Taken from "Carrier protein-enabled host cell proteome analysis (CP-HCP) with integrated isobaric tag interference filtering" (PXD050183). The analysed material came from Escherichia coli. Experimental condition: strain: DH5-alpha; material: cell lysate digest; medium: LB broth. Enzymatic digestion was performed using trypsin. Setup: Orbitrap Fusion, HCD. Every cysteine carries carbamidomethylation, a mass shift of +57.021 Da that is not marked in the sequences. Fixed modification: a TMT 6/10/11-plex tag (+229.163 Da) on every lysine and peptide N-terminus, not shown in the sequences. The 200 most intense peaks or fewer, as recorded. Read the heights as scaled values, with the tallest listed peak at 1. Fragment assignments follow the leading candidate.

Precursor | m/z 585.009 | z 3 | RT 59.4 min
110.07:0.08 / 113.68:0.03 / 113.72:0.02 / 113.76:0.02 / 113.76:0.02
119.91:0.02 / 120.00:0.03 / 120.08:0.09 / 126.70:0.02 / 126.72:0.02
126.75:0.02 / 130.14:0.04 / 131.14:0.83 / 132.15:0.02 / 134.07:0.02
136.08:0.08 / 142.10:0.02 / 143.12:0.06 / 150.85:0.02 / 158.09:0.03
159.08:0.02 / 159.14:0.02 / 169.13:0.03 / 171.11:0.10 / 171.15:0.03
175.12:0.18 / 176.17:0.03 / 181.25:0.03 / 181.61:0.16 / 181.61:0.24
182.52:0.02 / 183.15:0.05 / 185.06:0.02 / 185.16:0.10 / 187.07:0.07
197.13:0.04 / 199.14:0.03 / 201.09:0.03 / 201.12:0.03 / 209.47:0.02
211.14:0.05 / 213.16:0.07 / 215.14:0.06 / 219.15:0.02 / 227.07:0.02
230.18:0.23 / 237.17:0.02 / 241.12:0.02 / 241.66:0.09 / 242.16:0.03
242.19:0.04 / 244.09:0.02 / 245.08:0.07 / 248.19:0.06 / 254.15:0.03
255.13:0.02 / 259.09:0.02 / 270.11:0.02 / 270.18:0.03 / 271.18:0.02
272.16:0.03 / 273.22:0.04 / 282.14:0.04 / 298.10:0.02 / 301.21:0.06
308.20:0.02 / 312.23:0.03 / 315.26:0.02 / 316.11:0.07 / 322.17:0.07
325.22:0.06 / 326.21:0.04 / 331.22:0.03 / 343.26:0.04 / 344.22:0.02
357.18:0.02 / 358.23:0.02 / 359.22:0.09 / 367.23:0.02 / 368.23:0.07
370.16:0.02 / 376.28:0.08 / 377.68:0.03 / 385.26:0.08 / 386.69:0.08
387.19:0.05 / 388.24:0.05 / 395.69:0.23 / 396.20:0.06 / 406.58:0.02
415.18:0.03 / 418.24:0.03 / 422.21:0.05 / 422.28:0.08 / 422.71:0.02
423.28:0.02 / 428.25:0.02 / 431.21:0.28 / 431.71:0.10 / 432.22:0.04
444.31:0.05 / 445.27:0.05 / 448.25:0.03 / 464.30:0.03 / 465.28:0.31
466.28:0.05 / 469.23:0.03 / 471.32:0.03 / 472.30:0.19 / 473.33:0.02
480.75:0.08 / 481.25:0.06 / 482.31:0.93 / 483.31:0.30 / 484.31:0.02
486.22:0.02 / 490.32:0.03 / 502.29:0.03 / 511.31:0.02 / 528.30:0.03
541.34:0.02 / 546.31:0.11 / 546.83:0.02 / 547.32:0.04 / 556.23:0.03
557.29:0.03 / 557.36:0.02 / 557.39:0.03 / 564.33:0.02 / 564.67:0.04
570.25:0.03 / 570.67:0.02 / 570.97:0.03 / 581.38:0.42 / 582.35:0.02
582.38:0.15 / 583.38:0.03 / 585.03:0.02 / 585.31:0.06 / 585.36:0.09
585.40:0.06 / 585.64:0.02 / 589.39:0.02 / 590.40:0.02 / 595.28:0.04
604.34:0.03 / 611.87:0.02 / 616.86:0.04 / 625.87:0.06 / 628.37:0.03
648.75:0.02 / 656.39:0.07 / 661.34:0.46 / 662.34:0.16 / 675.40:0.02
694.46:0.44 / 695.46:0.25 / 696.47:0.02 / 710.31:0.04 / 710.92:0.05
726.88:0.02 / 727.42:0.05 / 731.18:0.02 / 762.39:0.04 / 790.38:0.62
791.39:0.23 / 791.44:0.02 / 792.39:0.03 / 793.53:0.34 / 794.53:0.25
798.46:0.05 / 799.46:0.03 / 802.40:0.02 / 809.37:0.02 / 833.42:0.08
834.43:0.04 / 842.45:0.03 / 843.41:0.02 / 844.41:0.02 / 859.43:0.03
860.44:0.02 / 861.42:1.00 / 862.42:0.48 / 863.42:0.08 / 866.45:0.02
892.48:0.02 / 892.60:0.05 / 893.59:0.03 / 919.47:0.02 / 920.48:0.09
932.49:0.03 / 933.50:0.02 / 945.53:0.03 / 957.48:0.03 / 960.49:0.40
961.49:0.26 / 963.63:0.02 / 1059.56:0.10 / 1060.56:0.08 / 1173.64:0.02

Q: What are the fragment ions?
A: y(1) 175.12 | y(3) 385.26 | y(4) 482.31 | y(4)++ 241.66 | y(5) 581.38 | y(6) 694.46 | y(7) 793.53 | y(8) 892.60 | y(9) 963.63 | b(1) 301.21 | b(2) 388.24 | b(3) 445.27 | b(4) 546.31 | b(5) 661.34 | b(6) 790.38 | b(7) 861.42 | b(8) 960.49 | b(9) 1059.56 | y(1)-NH3 158.09 | y(2)-NH3 271.18 | y(3)-NH3 368.23 | y(4)-H2O 464.30 | y(4)-NH3 465.28 | b(4)-H2O 528.30 | b(7)-H2O 843.41 | a(1) 273.22 | a(6) 762.39 | a(7) 833.42 | a(8) 932.49 | AV-CO internal 143.12 | GT internal 159.08 | VP-CO internal 169.13 | AV internal 171.11 | VV-CO internal 171.15 | PI-CO internal 183.15 | VL-CO internal 185.16 | VP internal 197.13 | VV internal 199.14 | EA internal 201.09 | PI internal 211.14 | VL internal 213.16 | DE-H2O internal 227.07 | DE internal 245.08 | AVV internal 270.18 | DEA-H2O internal 298.10 | PPI internal 308.20 | VVL internal 312.23 | DEA internal 316.11 | DEAV internal 415.18 | reporter 130.14 | reporter 131.14 | reporter isotope 132.15 | y(4)++ isotope 242.16 | y(4)-NH3 isotope 466.28 | y(4) isotope 483.31 | y(4) 2nd isotope 484.31 | b(4) isotope 547.32 | y(5) isotope 582.38 | y(5) 2nd isotope 583.38 | b(5) isotope 662.34 | y(6) isotope 695.46 | y(6) 2nd isotope 696.47 | b(6) isotope 791.39 | b(6) 2nd isotope 792.39 | y(7) isotope 794.53 | a(7) isotope 834.43 | b(7) isotope 862.42 | b(7) 2nd isotope 863.42 | y(8) isotope 893.59 | a(8) isotope 933.50 | b(8) isotope 961.49 | b(9) isotope 1060.56

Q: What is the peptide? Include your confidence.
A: ASGTDEAVVLVPPIR
Confidence: 0.99

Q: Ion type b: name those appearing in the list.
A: b1, b2, b3, b4, b5, b6, b7, b8 and b9.

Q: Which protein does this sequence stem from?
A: Large ribosomal subunit assembly factor BipA (bipA, P0A3B3), residues 548 to 562.

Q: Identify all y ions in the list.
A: y1, y3, y4, y5, y6, y7, y8 and y9.

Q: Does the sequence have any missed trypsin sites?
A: No site was missed.